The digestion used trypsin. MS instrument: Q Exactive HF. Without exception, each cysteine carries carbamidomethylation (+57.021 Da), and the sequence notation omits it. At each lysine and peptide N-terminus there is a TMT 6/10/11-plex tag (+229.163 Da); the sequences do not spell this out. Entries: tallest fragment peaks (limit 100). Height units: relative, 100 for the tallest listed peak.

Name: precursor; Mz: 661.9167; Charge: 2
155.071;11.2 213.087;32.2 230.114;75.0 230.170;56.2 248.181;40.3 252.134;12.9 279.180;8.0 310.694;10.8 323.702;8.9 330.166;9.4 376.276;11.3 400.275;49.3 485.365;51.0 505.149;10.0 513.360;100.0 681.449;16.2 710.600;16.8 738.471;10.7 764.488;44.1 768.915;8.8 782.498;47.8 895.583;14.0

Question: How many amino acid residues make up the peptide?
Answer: It contains 11 residues.

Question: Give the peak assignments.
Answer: 230.114 y2, 400.275 b2, 513.360 b3, 681.449 b5, 782.498 b6, 895.583 b7, 213.087 y2-NH3, 764.488 b6-H2O, 485.365 a3, 230.170 whole tag

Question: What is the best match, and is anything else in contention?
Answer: LGIPATIVVPN
Match confidence: 99%

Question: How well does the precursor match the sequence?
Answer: Compared with the calculated m/z (661.9159), the error amounts to +1.2 ppm.

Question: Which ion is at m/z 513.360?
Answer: For m/z 513.360, the assignment is b3: the first 3 residues (LGI), charge 1+.

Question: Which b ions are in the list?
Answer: b2, b3, b5, b6 and b7.